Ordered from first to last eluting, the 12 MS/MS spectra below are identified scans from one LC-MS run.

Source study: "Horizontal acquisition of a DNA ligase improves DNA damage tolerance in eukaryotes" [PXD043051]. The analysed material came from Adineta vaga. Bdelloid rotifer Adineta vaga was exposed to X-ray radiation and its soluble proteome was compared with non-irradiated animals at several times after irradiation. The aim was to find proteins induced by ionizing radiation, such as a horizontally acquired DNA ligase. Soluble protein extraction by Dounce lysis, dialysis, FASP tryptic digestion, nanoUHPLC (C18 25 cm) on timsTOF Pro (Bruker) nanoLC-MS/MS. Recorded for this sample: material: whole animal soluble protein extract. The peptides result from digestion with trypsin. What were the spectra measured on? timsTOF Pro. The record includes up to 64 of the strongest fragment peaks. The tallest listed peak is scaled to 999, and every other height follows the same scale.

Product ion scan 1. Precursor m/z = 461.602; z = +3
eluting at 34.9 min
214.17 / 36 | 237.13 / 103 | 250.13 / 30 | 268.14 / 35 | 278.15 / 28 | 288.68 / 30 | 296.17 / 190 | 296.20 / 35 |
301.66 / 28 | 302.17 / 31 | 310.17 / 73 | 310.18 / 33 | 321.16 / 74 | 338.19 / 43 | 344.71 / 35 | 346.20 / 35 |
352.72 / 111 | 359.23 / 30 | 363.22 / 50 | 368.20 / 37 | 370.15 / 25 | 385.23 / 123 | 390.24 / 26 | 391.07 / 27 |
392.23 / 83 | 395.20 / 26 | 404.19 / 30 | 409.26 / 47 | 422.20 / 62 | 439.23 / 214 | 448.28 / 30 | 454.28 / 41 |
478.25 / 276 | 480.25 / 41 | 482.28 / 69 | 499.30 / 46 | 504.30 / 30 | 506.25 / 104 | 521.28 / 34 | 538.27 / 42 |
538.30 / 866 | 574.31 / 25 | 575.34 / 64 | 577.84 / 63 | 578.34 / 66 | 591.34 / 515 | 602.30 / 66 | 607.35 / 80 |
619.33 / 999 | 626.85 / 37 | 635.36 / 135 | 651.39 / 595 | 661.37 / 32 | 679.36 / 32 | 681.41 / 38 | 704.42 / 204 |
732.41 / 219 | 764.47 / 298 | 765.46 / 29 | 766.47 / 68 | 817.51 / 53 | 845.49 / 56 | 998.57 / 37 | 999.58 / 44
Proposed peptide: LDRPHLIVTYR [near certain]
From protein: Uncharacterized protein (EDS130_LOCUS4510, A0A813SEK1) | Measured neutral mass: 1381.784 Da
Peak labels:
619.33 b5+
538.30 y4+
651.39 y5+
591.34 a5+
764.47 y6+
732.41 b6+
439.23 y3+
704.42 a6+
635.36 y10++
385.23 b3+
506.25 int DRPH
321.16 y2-NH3+
310.17 b5++
482.28 b4+
578.34 y9++ isotope
602.30 b5-NH3+
577.84 y9++
422.20 y3-NH3+
845.49 b7+
817.51 a7+
999.58 y8+ isotope
338.19 y2+
454.28 a4+
368.20 b3-NH3+
626.85 y10-NH3++
998.57 y8+
521.28 y4-NH3+
504.30 int RPHL
301.66 b5-NH3++

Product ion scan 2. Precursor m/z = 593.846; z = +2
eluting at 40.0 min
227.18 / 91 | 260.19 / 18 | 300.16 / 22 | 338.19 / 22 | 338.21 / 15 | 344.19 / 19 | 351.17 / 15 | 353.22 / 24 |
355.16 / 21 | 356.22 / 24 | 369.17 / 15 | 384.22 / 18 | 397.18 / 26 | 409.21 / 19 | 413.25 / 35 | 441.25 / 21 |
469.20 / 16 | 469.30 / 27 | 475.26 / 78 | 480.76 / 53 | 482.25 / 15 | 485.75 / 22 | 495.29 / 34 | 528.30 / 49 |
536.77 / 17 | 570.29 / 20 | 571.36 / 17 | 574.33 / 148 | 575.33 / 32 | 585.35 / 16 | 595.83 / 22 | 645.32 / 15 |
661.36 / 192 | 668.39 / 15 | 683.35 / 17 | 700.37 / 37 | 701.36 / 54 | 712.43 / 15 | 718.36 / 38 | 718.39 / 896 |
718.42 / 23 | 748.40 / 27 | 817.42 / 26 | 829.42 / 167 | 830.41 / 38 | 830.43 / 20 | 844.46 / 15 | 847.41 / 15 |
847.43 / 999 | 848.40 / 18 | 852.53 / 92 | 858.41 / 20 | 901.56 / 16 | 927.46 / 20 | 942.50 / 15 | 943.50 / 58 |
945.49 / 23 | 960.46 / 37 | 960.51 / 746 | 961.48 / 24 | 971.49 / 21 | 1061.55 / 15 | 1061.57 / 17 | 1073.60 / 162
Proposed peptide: ILIEGSVNSVR [near certain]
Measured neutral mass: 1185.677 Da
Peak labels:
847.43 y8+
718.39 y7+
960.51 y9+
661.36 y6+
829.42 y8-H2O+
1073.60 y10+
574.33 y5+
227.18 b2+
475.26 y4+
701.36 y7-NH3+
480.76 y9++
528.30 y10-H2O++
830.41 y8-NH3+
700.37 y7-H2O+
469.30 b4+
356.22 int LIE
344.19 y3-NH3+
942.50 y9-H2O+
712.43 b7+

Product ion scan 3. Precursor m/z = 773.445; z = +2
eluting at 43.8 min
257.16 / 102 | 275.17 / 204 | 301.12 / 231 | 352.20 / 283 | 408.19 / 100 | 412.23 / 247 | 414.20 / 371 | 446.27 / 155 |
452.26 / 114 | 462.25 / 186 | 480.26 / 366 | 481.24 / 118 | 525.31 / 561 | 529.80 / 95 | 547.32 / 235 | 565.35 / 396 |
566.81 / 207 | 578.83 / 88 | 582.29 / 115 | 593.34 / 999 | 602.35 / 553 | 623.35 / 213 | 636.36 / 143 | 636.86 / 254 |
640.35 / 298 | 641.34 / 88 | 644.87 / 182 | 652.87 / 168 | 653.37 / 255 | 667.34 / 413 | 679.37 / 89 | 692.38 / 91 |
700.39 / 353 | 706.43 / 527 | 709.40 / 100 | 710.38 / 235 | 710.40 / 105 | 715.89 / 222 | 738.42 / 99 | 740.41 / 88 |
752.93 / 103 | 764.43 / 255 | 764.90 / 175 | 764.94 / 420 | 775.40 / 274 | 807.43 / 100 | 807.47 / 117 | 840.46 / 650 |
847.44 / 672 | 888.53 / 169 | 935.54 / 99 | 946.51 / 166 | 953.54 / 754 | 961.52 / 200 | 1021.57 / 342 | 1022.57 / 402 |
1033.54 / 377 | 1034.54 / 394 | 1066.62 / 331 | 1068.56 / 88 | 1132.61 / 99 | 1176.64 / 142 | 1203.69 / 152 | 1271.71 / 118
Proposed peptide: AGLTHLITVDLHQK [near certain]
Measured neutral mass: 1544.875 Da
Peak labels:
593.34 b6+
953.54 y8+
840.46 y7+
525.31 y4+
602.35 y10++
706.43 b7+
764.94 parent-NH3++
1022.57 b10+ isotope
565.35 a6+
480.26 b5+
700.39 b13++
1021.57 b10+
1066.62 y9+
640.35 y5+
352.20 int LTH
653.37 y11++ isotope
764.43 parent-H2O++
412.23 y3+
275.17 y2+
462.25 b5-H2O+
888.53 b9-H2O+
652.87 y11++
1203.69 y10+
636.36 b12++
1271.71 b12+
807.47 b8+
452.26 a5+
935.54 y8-H2O+

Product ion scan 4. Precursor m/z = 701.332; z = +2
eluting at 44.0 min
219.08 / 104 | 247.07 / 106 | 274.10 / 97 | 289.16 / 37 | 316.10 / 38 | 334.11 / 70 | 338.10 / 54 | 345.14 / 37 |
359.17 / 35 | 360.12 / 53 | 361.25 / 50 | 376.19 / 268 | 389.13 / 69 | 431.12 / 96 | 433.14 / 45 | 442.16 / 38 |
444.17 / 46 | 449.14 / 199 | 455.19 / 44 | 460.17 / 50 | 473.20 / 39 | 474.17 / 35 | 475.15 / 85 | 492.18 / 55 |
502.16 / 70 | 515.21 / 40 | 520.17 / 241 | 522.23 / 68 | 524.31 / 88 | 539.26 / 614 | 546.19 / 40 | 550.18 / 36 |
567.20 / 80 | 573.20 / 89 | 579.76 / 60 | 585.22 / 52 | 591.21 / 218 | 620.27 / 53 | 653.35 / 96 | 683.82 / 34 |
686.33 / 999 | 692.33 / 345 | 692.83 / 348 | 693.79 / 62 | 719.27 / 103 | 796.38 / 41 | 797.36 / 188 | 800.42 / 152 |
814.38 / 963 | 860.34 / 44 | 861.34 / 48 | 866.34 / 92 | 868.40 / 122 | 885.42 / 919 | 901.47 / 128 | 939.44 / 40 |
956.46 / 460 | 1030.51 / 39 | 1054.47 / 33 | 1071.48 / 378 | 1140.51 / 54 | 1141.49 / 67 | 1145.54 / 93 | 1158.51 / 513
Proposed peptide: QQDETFEYLTK [near certain]
Measured neutral mass: 1400.649 Da
Peak labels:
692.83 parent-NH3++
692.33 parent-H2O++
800.42 y6+
901.47 y7+
653.35 y5+
1145.54 y9+
524.31 y4+
585.22 b5-NH3+
361.25 y3+
861.34 b7-NH3+
860.34 b7-H2O+
1030.51 y8+

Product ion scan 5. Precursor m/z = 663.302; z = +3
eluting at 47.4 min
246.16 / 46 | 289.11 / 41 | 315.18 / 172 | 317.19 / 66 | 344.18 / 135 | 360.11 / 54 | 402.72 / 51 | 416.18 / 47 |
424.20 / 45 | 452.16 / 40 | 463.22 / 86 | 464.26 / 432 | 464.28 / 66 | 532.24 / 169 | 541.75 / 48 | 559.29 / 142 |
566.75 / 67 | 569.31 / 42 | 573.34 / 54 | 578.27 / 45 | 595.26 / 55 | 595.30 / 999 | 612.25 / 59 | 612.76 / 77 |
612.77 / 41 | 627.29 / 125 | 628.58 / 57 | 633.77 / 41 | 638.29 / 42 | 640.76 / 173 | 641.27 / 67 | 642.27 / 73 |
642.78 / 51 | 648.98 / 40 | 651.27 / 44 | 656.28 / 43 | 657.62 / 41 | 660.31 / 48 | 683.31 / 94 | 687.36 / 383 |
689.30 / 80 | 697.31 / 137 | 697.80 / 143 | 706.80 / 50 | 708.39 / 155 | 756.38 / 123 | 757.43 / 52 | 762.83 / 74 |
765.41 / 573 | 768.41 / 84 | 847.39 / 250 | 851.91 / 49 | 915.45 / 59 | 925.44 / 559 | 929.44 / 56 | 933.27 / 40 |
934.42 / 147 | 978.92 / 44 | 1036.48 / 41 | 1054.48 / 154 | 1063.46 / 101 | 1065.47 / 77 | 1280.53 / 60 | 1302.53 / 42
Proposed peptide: GTRPFQC[Carbamidomethyl]SEC[Carbamidomethyl]GLMFAAR [near certain]
Measured neutral mass: 1986.884 Da
Peak labels:
595.30 y5+
765.41 y7+
925.44 y8+
464.26 y4+
687.36 b6+
847.39 b7+
640.76 b11++
315.18 b3+
532.24 b9++
708.39 y6+
1054.48 y9+
934.42 b8+
697.80 b12++ isotope
559.29 b5+
697.31 b12++
344.18 b6++
1063.46 b9+
463.22 y8++
612.76 b10++ isotope
762.83 b13++
642.27 y11-H2O++
317.19 y3+
1280.53 b11+
612.25 b10++
706.80 y12-NH3++
246.16 y2+
424.20 b7++
578.27 y5-NH3+
651.27 y11++
657.62 parent-NH3+++
1036.48 y9-H2O+

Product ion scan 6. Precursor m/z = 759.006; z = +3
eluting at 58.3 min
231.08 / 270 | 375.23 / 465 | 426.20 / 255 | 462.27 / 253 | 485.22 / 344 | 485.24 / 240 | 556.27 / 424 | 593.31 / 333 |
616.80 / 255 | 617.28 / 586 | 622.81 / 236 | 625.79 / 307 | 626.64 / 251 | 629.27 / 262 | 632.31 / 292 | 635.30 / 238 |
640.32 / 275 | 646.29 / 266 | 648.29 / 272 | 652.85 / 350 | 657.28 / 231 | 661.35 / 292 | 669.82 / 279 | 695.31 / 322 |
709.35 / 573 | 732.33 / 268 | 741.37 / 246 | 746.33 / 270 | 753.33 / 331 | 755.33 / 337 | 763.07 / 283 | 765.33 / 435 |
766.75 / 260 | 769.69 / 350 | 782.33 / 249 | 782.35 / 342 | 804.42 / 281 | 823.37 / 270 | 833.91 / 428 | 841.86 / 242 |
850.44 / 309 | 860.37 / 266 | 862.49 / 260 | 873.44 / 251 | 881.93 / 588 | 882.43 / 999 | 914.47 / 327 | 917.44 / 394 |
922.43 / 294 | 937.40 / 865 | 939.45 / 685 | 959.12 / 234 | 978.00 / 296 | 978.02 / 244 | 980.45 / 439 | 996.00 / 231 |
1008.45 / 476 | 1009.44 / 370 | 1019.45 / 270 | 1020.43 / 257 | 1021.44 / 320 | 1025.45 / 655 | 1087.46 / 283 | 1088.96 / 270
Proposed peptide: GQHEGSVSWGLEANDDMSLSR [very likely]
Measured neutral mass: 2273.996 Da
Peak labels:
937.40 y8+
1025.45 b10+
617.28 y11-NH3++
1008.45 y9+
375.23 y3+
782.35 b8+
593.31 y5+
753.33 parent-NH3+++
695.31 b7+
625.79 y11++
669.82 b13++
823.37 y7+
462.27 y4+
841.86 b16++

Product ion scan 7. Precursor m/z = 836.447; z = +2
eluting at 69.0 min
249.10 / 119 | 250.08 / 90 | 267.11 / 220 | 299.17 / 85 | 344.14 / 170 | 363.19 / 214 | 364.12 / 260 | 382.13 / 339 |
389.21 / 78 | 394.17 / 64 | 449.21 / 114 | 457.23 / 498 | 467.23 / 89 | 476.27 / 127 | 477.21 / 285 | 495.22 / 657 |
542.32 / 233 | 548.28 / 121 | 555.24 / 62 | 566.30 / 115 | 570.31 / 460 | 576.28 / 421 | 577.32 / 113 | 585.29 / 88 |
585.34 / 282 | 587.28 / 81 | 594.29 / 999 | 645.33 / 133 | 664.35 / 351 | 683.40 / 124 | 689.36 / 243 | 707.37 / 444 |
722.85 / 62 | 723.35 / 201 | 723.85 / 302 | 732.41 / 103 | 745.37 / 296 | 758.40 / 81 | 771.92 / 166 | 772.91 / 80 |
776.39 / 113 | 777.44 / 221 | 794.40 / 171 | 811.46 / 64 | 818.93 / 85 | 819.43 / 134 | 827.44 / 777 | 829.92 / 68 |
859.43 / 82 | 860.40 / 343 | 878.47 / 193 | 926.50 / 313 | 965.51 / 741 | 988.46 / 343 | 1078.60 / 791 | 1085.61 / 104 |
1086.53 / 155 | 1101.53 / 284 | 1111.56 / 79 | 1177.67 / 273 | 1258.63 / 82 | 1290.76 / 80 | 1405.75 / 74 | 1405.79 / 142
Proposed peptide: EHDLVLSTLSTITDK [near certain]
Measured neutral mass: 1670.879 Da
Peak labels:
594.29 b5+
1078.60 y10+
827.44 parent-H2O++
965.51 y9+
495.22 b4+
707.37 b6+
576.28 b5-H2O+
664.35 y6+
382.13 b3+
477.21 b4-H2O+
1177.67 y11+
364.12 b3-H2O+
689.36 b6-H2O+
777.44 y7+
267.11 b2+
363.19 y3+
794.40 b7+
771.92 y14++
1405.79 y13+
476.27 y4+
548.28 b10++
249.10 b2-H2O+
566.30 a5+
577.32 y5+
776.39 b7-H2O+
467.23 a4+
1290.76 y12+
Likely also present: LIDDIIQDC[Carbamidomethyl]PVDVR, charge 2, m/z 835.93; its peaks: y3+ 389.21, b4+ 457.23, b5+ 570.31, y5+ 585.34, b6+ 683.40, y6+ 745.37, b7+ 811.46, y7+ 860.40, y8+ 988.46, y9+ 1101.53

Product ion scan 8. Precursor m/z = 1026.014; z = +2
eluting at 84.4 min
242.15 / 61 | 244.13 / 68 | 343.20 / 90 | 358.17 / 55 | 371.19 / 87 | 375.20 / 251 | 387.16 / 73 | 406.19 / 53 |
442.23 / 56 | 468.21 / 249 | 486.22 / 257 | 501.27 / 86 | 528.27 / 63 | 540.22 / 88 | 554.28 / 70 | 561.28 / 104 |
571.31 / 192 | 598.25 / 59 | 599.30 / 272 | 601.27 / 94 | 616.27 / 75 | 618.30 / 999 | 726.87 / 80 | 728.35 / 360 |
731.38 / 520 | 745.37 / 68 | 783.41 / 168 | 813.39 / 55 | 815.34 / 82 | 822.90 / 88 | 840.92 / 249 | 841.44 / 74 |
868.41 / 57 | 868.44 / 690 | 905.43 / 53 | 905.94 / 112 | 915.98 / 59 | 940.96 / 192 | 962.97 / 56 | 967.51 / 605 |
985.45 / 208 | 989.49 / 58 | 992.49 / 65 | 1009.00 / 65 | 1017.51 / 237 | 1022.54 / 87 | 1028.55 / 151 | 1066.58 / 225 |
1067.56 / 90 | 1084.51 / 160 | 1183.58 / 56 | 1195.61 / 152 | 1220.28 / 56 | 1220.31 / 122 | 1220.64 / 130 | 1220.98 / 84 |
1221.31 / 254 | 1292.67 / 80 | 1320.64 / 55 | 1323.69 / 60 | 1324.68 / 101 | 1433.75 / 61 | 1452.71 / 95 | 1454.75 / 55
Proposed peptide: GLAEDIEQEVVHIGWNNK [near certain]
Measured neutral mass: 2050.013 Da
Peak labels:
618.30 y5+
868.44 y7+
967.51 y8+
731.38 y6+
728.35 b7+
599.30 b6+
486.22 b5+
375.20 y3+
468.21 b5-H2O+
840.92 y14++
1017.51 parent-NH3++
1066.58 y9+
985.45 b9+
571.31 a6+
940.96 y16++
783.41 y13++
1084.51 b10+
1195.61 y10+
561.28 y4+
1452.71 y12+
601.27 y5-NH3+
343.20 a4+
371.19 b4+
726.87 y12++
244.13 y2-NH3+
242.15 b3+
1323.69 y11+
1183.58 b11+
358.17 y3-NH3+
1320.64 b12+
905.43 y15++

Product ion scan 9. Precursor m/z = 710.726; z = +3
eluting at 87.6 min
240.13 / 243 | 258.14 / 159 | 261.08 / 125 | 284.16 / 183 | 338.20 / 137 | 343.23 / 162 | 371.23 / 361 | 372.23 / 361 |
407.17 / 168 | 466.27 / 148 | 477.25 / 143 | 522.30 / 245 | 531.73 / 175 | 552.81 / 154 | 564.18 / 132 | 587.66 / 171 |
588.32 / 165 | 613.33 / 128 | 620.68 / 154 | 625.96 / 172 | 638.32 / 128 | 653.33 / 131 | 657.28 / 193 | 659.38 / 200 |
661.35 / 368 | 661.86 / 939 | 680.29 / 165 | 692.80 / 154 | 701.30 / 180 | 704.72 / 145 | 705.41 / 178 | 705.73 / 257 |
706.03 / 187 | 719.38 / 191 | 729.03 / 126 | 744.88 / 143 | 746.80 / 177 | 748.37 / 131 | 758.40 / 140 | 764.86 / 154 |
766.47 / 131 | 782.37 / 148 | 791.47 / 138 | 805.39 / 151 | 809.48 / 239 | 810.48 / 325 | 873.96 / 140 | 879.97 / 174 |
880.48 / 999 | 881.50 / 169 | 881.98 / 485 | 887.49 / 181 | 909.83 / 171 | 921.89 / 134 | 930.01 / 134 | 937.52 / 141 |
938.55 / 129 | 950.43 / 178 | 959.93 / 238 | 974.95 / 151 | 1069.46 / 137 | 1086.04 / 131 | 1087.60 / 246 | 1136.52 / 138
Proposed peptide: EKLPIIDPHEIWGGLWVK [very likely]
Measured neutral mass: 2129.156 Da
Peak labels:
880.48 y15++
661.35 y11++
371.23 b3+
1087.60 y9+
522.30 b9++
240.13 b2-H2O+
809.48 b7+
659.38 y6+
343.23 a3+
258.14 b2+
704.72 parent-H2O+++
477.25 int PHEI
791.47 b7-H2O+

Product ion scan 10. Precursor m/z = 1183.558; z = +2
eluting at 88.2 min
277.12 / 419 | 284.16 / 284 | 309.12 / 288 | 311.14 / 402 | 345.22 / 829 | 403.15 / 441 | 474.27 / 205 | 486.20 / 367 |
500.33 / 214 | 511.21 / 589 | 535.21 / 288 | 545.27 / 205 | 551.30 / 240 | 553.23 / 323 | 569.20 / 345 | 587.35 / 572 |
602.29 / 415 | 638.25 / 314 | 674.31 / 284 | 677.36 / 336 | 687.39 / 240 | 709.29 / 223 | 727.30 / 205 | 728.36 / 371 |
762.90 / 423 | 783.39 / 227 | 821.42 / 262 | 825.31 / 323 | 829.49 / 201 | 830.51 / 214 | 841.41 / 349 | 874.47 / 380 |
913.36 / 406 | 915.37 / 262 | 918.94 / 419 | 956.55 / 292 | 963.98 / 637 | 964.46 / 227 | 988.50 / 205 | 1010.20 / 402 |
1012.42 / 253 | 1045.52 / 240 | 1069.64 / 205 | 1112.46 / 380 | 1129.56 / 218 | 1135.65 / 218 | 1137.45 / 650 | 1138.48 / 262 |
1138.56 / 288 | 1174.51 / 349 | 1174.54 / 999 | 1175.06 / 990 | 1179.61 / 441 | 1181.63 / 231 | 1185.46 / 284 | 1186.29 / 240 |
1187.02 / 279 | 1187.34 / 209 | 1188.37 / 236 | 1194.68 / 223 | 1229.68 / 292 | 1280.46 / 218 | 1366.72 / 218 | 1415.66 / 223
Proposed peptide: EFYSEADASHC[Carbamidomethyl]IQQILEAVR [near certain]
Measured neutral mass: 2365.101 Da
Peak labels:
1174.54 parent-H2O++
1175.06 parent-NH3++
345.22 y3+
1137.45 b10+
963.98 y17++
587.35 y5+
403.15 int SEAD
762.90 y13++
277.12 b2+
913.36 b8+
638.25 b5-H2O+
956.55 y8+
1229.68 y10+
1045.52 y18++
709.29 b6-H2O+
1366.72 y11+
474.27 y4+
727.30 b6+
1069.64 y9+

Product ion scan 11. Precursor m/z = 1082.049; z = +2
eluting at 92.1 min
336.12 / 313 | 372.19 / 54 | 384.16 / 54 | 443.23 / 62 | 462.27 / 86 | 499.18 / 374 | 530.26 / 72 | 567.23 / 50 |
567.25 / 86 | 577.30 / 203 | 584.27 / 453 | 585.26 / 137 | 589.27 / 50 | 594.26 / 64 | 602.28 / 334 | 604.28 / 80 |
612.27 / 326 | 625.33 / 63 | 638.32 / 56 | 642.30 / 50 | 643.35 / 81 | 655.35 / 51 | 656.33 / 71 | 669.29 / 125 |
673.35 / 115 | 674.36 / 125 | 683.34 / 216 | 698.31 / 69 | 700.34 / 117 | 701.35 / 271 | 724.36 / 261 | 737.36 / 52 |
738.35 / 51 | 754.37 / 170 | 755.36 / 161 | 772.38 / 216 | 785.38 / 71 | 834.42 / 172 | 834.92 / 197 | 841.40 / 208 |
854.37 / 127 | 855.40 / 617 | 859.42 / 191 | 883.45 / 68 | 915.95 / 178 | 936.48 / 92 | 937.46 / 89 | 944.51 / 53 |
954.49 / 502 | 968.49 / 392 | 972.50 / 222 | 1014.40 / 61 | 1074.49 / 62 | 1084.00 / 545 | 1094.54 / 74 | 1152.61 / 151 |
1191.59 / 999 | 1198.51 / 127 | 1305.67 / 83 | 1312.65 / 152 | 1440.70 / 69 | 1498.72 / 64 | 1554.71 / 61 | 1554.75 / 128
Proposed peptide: ESISNAVASLPPAQMFELMK [very likely]
Measured neutral mass: 2162.083 Da
Peak labels:
1191.59 y10+
954.49 b10-H2O+
584.27 b6-H2O+
602.28 b6+
701.35 b7+
972.50 b10+
683.34 b7-H2O+
772.38 b8+
841.40 b9-H2O+
859.42 b9+
754.37 b8-H2O+
755.36 b8-NH3+
673.35 a7+
1094.54 y9+
372.19 int SNAV
944.51 a10+

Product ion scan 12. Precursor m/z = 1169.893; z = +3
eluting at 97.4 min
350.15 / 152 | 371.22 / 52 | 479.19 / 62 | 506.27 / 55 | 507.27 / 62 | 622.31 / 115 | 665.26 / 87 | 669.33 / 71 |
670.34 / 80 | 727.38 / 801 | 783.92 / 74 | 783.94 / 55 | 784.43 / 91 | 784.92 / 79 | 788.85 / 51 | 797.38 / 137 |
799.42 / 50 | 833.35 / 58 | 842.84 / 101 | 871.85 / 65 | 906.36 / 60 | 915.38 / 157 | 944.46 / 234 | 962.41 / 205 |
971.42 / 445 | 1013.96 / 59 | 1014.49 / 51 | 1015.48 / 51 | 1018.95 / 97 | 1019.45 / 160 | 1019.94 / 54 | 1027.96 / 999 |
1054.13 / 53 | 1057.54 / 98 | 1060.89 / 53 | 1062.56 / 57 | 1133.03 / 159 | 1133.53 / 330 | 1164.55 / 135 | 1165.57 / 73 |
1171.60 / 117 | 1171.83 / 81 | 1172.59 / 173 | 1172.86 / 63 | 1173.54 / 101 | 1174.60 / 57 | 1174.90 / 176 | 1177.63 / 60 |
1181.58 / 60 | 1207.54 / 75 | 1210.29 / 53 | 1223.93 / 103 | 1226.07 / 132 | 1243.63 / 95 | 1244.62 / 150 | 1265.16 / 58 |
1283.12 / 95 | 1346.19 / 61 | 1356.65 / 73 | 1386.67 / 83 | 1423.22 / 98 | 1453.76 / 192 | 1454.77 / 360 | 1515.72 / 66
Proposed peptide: YWEDAADEYREQQGSLLPLWLFQYEMVK [very likely]
Measured neutral mass: 3506.657 Da
Peak labels:
1027.96 b17++
727.38 y11++
971.42 b16++
1133.53 b19++ isotope
944.46 y7+
962.41 b16-H2O++
1453.76 y11+
1019.45 b17-NH3++
1133.03 b19++
350.15 b2+
797.38 y6+
1226.07 b20++
622.31 y9++
842.84 b13++
1057.54 y8+
1018.95 b17-H2O++
1243.63 y9+
665.26 b5+
1386.67 y22++
670.34 y10-NH3++
783.92 y12++
669.33 y5+
479.19 b3+
906.36 b15-NH3++
1174.60 y19-NH3++
506.27 y4+